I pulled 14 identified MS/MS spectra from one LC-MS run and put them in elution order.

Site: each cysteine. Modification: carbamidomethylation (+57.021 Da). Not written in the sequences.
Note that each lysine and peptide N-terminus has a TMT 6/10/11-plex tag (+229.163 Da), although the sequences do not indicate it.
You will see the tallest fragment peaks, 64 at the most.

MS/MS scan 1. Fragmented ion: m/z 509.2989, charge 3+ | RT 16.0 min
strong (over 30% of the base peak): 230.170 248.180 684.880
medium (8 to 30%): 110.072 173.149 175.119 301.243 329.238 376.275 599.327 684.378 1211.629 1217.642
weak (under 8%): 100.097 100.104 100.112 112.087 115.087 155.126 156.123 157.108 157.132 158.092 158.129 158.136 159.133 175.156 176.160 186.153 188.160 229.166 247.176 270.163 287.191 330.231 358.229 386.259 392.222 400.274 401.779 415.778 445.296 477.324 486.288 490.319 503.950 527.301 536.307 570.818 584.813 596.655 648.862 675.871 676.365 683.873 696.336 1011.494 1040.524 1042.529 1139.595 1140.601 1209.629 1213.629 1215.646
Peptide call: VGSKCCK 0.90
Modifications: only the fixed ones
Molecular formula: C56[13C]12H119N14[15N]3O17S2
Cleavages seen: 6 of 6
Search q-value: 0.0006
Protein match: Albumin (ALB, P02768)
Protein's organism: Homo sapiens
Order not fixed by the main ion series: none
Ions assigned: 230.17 (whole tag), 301.24 (a1), 329.24 (b1), 376.28 (y1), 386.26 (b2), 415.78 (b4^2), 445.30 (a3), 527.30 (y4^2), 536.31 (y2), 570.82 (y5^2), 599.33 (y6^2), 696.34 (y3)

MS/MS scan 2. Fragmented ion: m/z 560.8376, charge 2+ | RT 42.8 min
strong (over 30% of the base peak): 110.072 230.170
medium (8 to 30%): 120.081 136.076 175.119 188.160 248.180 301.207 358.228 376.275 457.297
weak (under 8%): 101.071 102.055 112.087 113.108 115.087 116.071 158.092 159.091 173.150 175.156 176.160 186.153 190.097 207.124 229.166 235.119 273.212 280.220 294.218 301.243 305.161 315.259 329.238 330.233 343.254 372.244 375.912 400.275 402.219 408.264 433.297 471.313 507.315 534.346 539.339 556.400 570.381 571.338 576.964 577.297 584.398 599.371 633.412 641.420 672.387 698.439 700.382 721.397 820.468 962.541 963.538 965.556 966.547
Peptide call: AVGLAGTFR 0.99
Modifications: only the fixed ones
Molecular formula: C48[13C]4H86N13[15N]O13
Cleavages seen: 7 of 8
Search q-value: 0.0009
Protein match: Collagen alpha-1(XVIII) chain (COL18A1, P39060)
Protein's organism: Homo sapiens
Order not fixed by the main ion series: T7-F8
Ions assigned: 112.09 (imm R-17), 120.08 (imm F), 158.09 (y1-17), 175.12 (y1), 230.17 (whole tag), 273.21 (a1), 301.21 (b1), 305.16 (y2-17), 400.28 (b2), 457.30 (b3), 570.38 (b4), 641.42 (b5), 698.44 (b6), 721.40 (y7), 820.47 (y8)

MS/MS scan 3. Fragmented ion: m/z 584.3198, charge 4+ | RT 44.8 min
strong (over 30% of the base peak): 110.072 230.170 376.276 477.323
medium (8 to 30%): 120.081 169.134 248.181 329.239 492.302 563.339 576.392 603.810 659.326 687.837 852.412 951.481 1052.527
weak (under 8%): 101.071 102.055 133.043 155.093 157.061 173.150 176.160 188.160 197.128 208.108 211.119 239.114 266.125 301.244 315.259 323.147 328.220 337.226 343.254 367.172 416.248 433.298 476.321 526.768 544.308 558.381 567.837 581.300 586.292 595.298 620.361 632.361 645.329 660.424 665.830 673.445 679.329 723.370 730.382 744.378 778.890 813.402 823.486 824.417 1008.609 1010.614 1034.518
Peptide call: VYACEVTHQGLSSPVTK 0.99
Modifications: only the fixed ones
Molecular formula: C97[13C]8H170N24[15N]2O31S
Cleavages seen: 15 of 16
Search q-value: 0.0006
Order not fixed by the main ion series: none
Ions assigned: 101.07 (imm Q), 102.06 (imm E), 110.07 (imm H), 133.04 (imm C(cam)), 169.13 (internal PV-28), 197.13 (internal PV), 211.12 (internal TH-28), 230.17 (whole tag), 239.11 (internal TH), 266.13 (internal HQ), 301.24 (a1), 323.15 (internal HQG), 328.22 (y4-18^2), 329.24 (b1), 337.23 (y4^2), 367.17 (internal THQ), 376.28 (y1), 477.32 (y2), 492.30 (b2), 558.38 (y3-18), 563.34 (b3), 576.39 (y3), 586.29 (b8-18^2), 595.30 (b8^2), 659.33 (b9^2), 673.45 (y4), 679.33 (b10-17^2), 687.84 (b10^2), 723.37 (b4), 744.38 (b11^2), 778.89 (b12-18^2), 824.42 (a5), 852.41 (b5), 951.48 (b6), 1034.52 (b7-18), 1052.53 (b7)

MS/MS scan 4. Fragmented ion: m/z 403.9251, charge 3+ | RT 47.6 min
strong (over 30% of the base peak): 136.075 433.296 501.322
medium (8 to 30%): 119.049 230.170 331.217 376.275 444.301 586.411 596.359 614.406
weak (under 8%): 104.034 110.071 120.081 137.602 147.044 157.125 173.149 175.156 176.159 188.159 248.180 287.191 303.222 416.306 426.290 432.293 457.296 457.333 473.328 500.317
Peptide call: TLGLYGK 0.95
Modifications: only the fixed ones
Molecular formula: C51[13C]8H98N10[15N]2O14
Cleavages seen: 6 of 6
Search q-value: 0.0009
Order not fixed by the main ion series: none
Ions assigned: 136.08 (imm Y), 230.17 (whole tag), 303.22 (a1), 331.22 (b1), 376.28 (y1), 416.31 (a2), 426.29 (b2-18), 433.30 (y2), 444.30 (b2), 473.33 (a3), 501.32 (b3), 586.41 (a4), 596.36 (y3), 614.41 (b4)

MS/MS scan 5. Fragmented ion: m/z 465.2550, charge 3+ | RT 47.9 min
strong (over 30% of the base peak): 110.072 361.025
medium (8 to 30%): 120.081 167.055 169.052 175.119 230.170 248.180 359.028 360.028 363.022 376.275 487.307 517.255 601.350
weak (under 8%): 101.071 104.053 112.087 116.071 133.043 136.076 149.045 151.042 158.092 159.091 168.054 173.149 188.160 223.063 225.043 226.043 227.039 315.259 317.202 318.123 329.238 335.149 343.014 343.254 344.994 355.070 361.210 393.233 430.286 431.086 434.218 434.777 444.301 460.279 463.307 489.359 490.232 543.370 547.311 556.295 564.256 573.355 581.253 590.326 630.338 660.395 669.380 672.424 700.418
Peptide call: SLGNVIM[Oxidation]VCR 0.99
Modifications: oxidation on M7
Molecular formula: C55[13C]4H105N16[15N]O17S2
Cleavages seen: 9 of 9
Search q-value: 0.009
Protein match: Complement factor H (CFH, P08603)
Protein's organism: Homo sapiens
Order not fixed by the main ion series: none
Ions assigned: 104.05 (imm M), 112.09 (imm R-17), 133.04 (imm C(cam)), 158.09 (y1-17), 175.12 (y1), 230.17 (whole tag), 317.20 (b1), 318.12 (y2-17), 335.15 (y2), 430.29 (b2), 434.22 (y3), 487.31 (b3), 517.26 (y4-64), 573.36 (a4), 581.25 (y4), 601.35 (b4), 630.34 (y5-64), 672.42 (a5), 700.42 (b5)

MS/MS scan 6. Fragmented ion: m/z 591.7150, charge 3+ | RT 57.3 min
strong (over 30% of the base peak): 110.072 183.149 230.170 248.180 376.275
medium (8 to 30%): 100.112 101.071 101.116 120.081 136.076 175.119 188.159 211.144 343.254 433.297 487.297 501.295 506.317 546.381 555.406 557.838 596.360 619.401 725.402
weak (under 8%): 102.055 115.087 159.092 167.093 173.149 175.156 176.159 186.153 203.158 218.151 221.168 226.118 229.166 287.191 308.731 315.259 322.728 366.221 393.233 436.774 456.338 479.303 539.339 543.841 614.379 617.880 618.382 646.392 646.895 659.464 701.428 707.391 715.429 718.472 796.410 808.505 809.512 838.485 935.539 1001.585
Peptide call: GKPMELIIGK 0.99
Modifications: only the fixed ones
Molecular formula: C73[13C]12H148N15[15N]3O19S
Cleavages seen: 8 of 9
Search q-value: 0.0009
Protein match: AH receptor-interacting protein (AIP, O00170)
Protein's organism: Homo sapiens
Order not fixed by the main ion series: P3-M4
Ions assigned: 102.06 (imm E), 230.17 (whole tag), 287.19 (b1), 322.73 (b2^2), 376.28 (y1), 433.30 (y2), 436.77 (b4^2), 501.30 (b5^2), 546.38 (y3), 557.84 (b6^2), 614.38 (b7^2), 659.46 (y4), 1001.59 (b5)

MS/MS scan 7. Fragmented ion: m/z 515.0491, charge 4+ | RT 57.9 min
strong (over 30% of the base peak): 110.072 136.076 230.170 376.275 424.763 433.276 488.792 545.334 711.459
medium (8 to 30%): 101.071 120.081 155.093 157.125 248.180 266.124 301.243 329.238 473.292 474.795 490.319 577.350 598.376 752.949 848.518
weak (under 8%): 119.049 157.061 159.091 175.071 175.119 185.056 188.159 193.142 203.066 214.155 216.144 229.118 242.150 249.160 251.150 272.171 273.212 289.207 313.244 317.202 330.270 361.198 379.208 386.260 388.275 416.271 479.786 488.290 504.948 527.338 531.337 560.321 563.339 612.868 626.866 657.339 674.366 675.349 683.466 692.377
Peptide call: VPTAIHQLYLDSNK 0.99
Modifications: only the fixed ones
Molecular formula: C88[13C]8H155N21[15N]2O26
Cleavages seen: 12 of 13
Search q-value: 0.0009
Protein match: Prolargin (PRELP, P51888)
Protein's organism: Homo sapiens
Order not fixed by the main ion series: P2-T3
Ions assigned: 101.07 (imm Q), 110.07 (imm H), 136.08 (imm Y), 175.07 (internal DS-28), 185.06 (internal DS-18), 203.07 (internal DS), 214.16 (internal QL-28), 229.12 (internal LD), 230.17 (whole tag), 242.15 (internal QL), 251.15 (internal IH), 266.12 (internal HQ), 301.24 (a1), 329.24 (b1), 376.28 (y1), 379.21 (internal IHQ), 424.76 (b6^2), 473.29 (y2-17), 479.79 (b7-18^2), 488.79 (b7^2), 490.32 (y2), 527.34 (b3), 545.33 (b8^2), 560.32 (y3-17), 577.35 (y3), 598.38 (b4), 626.87 (b9^2), 674.37 (y4-18), 675.35 (y4-17), 683.47 (a5), 692.38 (y4), 711.46 (b5), 848.52 (b6)

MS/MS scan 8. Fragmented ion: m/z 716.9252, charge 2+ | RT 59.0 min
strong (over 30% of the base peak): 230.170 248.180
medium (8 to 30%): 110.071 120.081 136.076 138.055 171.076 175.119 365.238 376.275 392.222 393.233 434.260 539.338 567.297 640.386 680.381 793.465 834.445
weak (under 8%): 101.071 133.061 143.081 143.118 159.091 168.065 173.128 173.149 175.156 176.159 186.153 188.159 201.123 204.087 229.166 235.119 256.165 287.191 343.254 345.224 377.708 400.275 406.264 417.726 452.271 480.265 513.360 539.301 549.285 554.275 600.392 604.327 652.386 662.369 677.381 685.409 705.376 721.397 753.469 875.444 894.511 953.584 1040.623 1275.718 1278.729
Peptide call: YSSLLTYK 0.99
Modifications: only the fixed ones
Molecular formula: C62[13C]8H111N11[15N]2O18
Cleavages seen: 7 of 7
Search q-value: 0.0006
Protein match: ATP-binding cassette sub-family A member 6 (ABCA6, Q8N139)
Protein's organism: Homo sapiens
Order not fixed by the main ion series: none
Ions assigned: 136.08 (imm Y), 230.17 (whole tag), 365.24 (a1), 376.28 (y1), 393.23 (b1), 452.27 (a2), 480.27 (b2), 539.30 (a3), 539.34 (y2), 549.29 (b3-18), 567.30 (b3), 640.39 (y3), 652.39 (a4), 662.37 (b4-18), 680.38 (b4), 753.47 (y4), 793.47 (b5), 894.51 (b6), 953.58 (y6), 1040.62 (y7)

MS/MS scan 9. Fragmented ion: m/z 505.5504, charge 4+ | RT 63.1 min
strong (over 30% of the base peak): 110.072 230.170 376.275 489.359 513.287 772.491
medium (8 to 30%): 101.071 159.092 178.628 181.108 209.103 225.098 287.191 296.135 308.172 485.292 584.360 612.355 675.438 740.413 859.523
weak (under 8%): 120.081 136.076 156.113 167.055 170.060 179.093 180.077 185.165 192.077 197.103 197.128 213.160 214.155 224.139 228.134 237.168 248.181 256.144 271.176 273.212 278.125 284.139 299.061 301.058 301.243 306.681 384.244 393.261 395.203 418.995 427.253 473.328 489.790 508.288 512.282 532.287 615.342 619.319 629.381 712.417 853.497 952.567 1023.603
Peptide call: GPEVQLVAHSPWLK 0.99
Modifications: only the fixed ones
Molecular formula: C89[13C]8H153N21[15N]2O23
Cleavages seen: 13 of 13
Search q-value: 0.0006
Order not fixed by the main ion series: none
Ions assigned: 101.07 (imm Q), 110.07 (imm H), 159.09 (imm W), 181.11 (internal AH-28), 185.17 (internal LV-28), 197.10 (internal HS-28), 209.10 (internal AH), 213.16 (internal LV), 225.10 (internal HS), 228.13 (internal VQ), 230.17 (whole tag), 256.14 (internal PW-28), 278.13 (internal AHS-18), 284.14 (internal PW), 287.19 (b1), 296.14 (internal AHS), 308.17 (internal VAH), 376.28 (y1), 384.24 (b2), 395.20 (internal VAHS), 485.29 (a3), 489.36 (y2), 489.79 (y6-18^2), 513.29 (b3), 584.36 (a4), 612.36 (b4), 615.34 (b10-18^2), 675.44 (y3), 712.42 (a5), 740.41 (b5), 772.49 (y4), 853.50 (b6), 859.52 (y5), 952.57 (b7), 1023.60 (b8)

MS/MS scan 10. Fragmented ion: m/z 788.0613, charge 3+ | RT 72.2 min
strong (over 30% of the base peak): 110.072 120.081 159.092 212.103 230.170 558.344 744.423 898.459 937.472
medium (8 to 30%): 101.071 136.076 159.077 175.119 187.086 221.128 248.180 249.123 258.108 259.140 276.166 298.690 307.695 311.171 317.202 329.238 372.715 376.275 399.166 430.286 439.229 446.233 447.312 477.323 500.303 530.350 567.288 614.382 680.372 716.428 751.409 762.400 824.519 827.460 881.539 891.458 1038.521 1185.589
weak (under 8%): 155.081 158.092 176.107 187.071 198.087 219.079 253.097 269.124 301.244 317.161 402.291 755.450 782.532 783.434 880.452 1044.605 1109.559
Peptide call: SLQWM[Oxidation]AGGTFTGEALQYTR 0.99
Modifications: oxidation on M5
Molecular formula: C102[13C]4H161N26[15N]O32S
Cleavages seen: 15 of 18
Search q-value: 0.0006
Protein match: Collagen alpha-1(VI) chain (COL6A1, P12109)
Protein's organism: Homo sapiens
Order not fixed by the main ion series: A6-T9
Ions assigned: 101.07 (imm Q), 120.08 (imm F), 136.08 (imm Y), 158.09 (y1-17), 159.08 (internal GT), 159.09 (imm W), 175.12 (y1), 187.07 (internal GE), 219.08 (internal M[Oxidation]A), 221.13 (internal TF-28), 230.17 (whole tag), 249.12 (internal TF), 258.11 (internal GEA), 259.14 (y2-17), 276.17 (y2), 317.20 (b1), 402.29 (a2), 430.29 (b2), 439.23 (y3), 530.35 (a3), 558.34 (b3), 567.29 (y4), 680.37 (y5), 716.43 (a4), 744.42 (b4), 751.41 (y6), 827.46 (b5-64), 880.45 (y7), 891.46 (b5), 937.47 (y8), 1038.52 (y9), 1185.59 (y10)

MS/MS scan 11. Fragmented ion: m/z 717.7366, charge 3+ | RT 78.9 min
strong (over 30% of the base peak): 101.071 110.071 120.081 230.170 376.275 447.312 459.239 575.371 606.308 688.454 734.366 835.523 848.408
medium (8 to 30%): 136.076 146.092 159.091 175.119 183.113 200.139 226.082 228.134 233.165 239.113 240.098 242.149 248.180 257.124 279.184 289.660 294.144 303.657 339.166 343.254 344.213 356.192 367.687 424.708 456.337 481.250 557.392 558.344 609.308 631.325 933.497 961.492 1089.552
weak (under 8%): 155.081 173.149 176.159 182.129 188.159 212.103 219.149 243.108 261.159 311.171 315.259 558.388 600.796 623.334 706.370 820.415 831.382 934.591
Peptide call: NDFQNLQQVFLQAK 0.99
Modifications: only the fixed ones
Molecular formula: C92[13C]8H157N23[15N]2O27
Cleavages seen: 13 of 13
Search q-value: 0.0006
Protein match: Collectin-12 (COLEC12, Q5KU26)
Protein's organism: Homo sapiens
Order not fixed by the main ion series: none
Ions assigned: 101.07 (imm Q), 120.08 (imm F), 200.14 (internal NL-28), 228.13 (internal NL), 230.17 (whole tag), 233.17 (internal FL-28), 242.15 (internal LQ), 243.11 (internal QN), 257.12 (internal QQ), 261.16 (internal FL), 344.21 (b1), 356.19 (internal QNL), 376.28 (y1), 447.31 (y2), 459.24 (b2), 558.34 (y3-17), 575.37 (y3), 606.31 (b3), 688.45 (y4), 706.37 (a4), 734.37 (b4), 820.42 (a5), 831.38 (b5-17), 835.52 (y5), 848.41 (b5), 933.50 (a6), 934.59 (y6), 961.49 (b6), 1089.55 (b7)

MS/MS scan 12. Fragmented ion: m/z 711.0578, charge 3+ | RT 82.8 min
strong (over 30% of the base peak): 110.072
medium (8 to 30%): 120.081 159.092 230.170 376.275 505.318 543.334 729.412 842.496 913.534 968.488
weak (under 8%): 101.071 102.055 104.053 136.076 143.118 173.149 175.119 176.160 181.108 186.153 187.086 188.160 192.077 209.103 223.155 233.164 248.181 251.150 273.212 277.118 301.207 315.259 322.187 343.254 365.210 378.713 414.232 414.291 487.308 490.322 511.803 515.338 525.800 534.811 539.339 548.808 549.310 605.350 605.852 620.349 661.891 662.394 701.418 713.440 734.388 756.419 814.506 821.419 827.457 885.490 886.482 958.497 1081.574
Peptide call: ALEWLAHIFSNDEK 0.99
Modifications: only the fixed ones
Molecular formula: C93[13C]8H153N21[15N]2O27
Cleavages seen: 13 of 13
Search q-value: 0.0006
Protein match: Immunoglobulin heavy variable 2-26 (IGHV2-26, A0A0B4J1V2)
Protein's organism: Homo sapiens
Order not fixed by the main ion series: none
Ions assigned: 102.06 (imm E), 110.07 (imm H), 120.08 (imm F), 159.09 (imm W), 181.11 (internal AH-28), 209.10 (internal AH), 223.16 (internal HI-28), 230.17 (whole tag), 251.15 (internal HI), 273.21 (a1), 301.21 (b1), 322.19 (internal LAH), 376.28 (y1), 414.29 (b2), 487.31 (y2-18), 505.32 (y2), 515.34 (a3), 525.80 (b7^2), 543.33 (b3), 620.35 (y3), 701.42 (a4), 729.41 (b4), 734.39 (y4), 756.42 (b11^2), 814.51 (a5), 821.42 (y5), 842.50 (b5), 913.53 (b6), 968.49 (y6), 1081.57 (y7)

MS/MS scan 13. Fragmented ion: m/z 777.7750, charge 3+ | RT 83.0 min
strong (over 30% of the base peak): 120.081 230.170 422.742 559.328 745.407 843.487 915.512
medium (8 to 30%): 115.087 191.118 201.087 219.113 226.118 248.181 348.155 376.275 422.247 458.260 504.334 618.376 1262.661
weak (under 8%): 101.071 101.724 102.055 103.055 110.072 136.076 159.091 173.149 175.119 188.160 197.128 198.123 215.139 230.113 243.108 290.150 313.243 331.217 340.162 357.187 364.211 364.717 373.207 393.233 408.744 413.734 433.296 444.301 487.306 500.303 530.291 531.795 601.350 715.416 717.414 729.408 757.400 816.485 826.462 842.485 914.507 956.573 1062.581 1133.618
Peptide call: TIDWVAFAEIIPQNQK 0.99
Modifications: only the fixed ones
Molecular formula: C103[13C]8H173N23[15N]2O29
Cleavages seen: 13 of 15
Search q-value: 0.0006
Protein match: ATP synthase peripheral stalk subunit d, mitochondrial (ATP5PD, O75947)
Protein's organism: Homo sapiens
Order not fixed by the main ion series: V5-A6, P12-Q13
Ions assigned: 101.07 (imm Q), 102.06 (imm E), 120.08 (imm F), 159.09 (imm W), 191.12 (internal AF-28), 198.12 (internal PQ-28), 201.09 (internal AE), 219.11 (internal AF), 226.12 (internal PQ), 230.17 (whole tag), 243.11 (internal QN), 290.15 (internal AFA), 331.22 (b1), 340.16 (internal PQN), 348.16 (internal FAE), 376.28 (y1), 413.73 (y5-17^2), 422.25 (y5^2), 444.30 (b2), 487.31 (y2-17), 504.33 (y2), 559.33 (b3), 601.35 (y3-17), 618.38 (y3), 717.41 (a4), 729.41 (y4-17), 745.41 (b4), 826.46 (b5-18), 843.49 (y5), 915.51 (b6), 956.57 (y6), 1062.58 (b7), 1133.62 (b8), 1262.66 (b9)

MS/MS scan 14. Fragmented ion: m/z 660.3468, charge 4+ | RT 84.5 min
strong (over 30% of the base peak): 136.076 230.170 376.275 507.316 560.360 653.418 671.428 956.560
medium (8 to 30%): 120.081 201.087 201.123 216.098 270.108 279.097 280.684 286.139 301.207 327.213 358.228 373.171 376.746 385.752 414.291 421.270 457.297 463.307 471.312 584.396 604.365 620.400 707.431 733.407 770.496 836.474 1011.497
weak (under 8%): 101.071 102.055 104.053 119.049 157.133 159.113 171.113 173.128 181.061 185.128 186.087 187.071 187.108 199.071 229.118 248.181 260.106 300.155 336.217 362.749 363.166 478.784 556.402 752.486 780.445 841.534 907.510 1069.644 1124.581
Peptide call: QVFEYDLISQFMQGYPSK 0.99
Modifications: only the fixed ones
Molecular formula: C117[13C]8H186N24[15N]2O34S
Cleavages seen: 10 of 17
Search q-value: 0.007
Protein match: Myocilin (MYOC, Q99972)
Protein's organism: Homo sapiens
Order not fixed by the main ion series: Y5-D6, I8-Q13, G14-Y15
Ions assigned: 101.07 (imm Q), 102.06 (imm E), 104.05 (imm M), 120.08 (imm F), 136.08 (imm Y), 230.17 (whole tag), 280.68 (y3^2), 358.23 (b1), 363.17 (internal SQF), 376.28 (y1), 457.30 (b2), 463.31 (y2), 560.36 (y3), 604.37 (b3), 733.41 (b4), 780.45 (y5), 1011.50 (b6), 1124.58 (b7)

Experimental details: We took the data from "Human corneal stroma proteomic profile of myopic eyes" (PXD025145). Source organism: Homo sapiens. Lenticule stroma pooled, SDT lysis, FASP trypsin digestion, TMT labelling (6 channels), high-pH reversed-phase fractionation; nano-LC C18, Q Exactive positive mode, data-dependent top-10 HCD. Recorded for this sample: run type: fraction series; material: corneal stroma tissue (surgical lenticule); clinical group: myopia; tmt channels: low myopia (3 pools) and high myopia (3 pools); fraction: fraction 14. The digesting enzyme was trypsin. MS/MS on Q Exactive, fragmentation by HCD.